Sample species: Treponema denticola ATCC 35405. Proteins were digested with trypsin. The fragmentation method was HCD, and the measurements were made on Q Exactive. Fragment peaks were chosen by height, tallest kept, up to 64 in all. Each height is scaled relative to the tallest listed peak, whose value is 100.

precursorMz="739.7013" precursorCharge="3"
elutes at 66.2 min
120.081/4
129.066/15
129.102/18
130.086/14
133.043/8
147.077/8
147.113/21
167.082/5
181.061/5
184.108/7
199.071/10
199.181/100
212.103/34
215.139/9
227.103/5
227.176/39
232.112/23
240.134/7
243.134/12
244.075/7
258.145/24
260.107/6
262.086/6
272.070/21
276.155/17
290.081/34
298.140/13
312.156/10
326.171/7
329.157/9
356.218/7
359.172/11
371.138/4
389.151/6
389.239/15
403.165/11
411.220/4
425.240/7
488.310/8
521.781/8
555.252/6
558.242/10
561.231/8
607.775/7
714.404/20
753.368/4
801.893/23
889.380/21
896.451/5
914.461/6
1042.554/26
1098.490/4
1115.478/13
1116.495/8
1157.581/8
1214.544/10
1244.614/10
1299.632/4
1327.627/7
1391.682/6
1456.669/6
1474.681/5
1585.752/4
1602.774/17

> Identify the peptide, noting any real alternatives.
IIEC[Carbamidomethyl]VPNFSN[Deamidated]GRDPEVLEK
Chance of being right: 0.99
Next best: none in contention

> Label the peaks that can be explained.
F immonium 120.081
y1-H2O 129.102
y1-NH3 130.086
C(cam) immonium 133.043
y1 147.113
int PN-CO 184.108
a2 199.181
int PN 212.103
int IE-CO 215.139
int PE 227.103
b2 227.176
int C[Carbamidomethyl]V-CO 232.112
int IE 243.134
y2-H2O 258.145
int C[Carbamidomethyl]V 260.107
int EC[Carbamidomethyl]-CO 262.086
int EC[Carbamidomethyl]-H2O 272.070
y2 276.155
int EC[Carbamidomethyl] 290.081
int PEV 326.171
int N[Deamidated]GR 329.157
b3 356.218
int PNF 359.172
int EC[Carbamidomethyl]V-H2O 371.138
int EC[Carbamidomethyl]V 389.151
y3 389.239
int IEC[Carbamidomethyl] 403.165
y4 488.310
y9 2+ 521.781
int PNFSN[Deamidated] 561.231
y6 714.404
y13 2+ 753.368
y14 2+ 801.893
y9 1042.554
y10 1157.581
b11-H2O 1214.544
y11 1244.614
y12 1391.682
y14-NH3 1585.752
y14 1602.774

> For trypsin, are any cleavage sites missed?
1 (after R12).

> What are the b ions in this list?
b2 and b3.